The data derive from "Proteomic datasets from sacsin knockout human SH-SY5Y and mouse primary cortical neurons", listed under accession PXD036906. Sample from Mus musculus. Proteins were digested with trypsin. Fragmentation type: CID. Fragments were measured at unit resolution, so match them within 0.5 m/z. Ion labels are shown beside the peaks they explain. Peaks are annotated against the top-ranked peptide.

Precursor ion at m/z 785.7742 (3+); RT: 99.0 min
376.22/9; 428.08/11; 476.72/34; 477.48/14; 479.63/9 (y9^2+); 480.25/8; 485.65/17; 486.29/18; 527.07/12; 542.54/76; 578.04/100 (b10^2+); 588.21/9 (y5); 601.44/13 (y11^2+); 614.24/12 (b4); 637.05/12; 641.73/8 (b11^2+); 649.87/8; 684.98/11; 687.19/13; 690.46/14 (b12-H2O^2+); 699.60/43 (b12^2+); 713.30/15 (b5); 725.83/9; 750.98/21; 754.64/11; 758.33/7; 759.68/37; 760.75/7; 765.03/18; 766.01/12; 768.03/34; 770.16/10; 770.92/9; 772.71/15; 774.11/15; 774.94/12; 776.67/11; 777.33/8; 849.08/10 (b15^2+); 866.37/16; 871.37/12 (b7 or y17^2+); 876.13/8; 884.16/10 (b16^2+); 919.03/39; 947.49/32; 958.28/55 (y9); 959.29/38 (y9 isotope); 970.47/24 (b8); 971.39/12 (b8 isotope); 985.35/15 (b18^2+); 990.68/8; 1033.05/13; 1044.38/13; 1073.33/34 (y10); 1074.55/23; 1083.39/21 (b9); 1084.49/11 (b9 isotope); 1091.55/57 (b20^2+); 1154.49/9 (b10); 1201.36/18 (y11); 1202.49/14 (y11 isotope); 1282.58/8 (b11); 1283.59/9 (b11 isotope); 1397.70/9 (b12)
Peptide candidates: {"(tmt)-IGTIVGTVLAQDPDSANSLVR": "firm, 99%"}
Intensity explained: 48%; Bond coverage: 11 of 20; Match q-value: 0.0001; Protein match: Cadherin 18 (Cdh18, E9Q9Q6); Location: 398-418; Measured neutral mass: 2354.301 Da; Residues the ladder does not order: I1-I4, G6-V8, P13-S15, N17-S18, L19-V20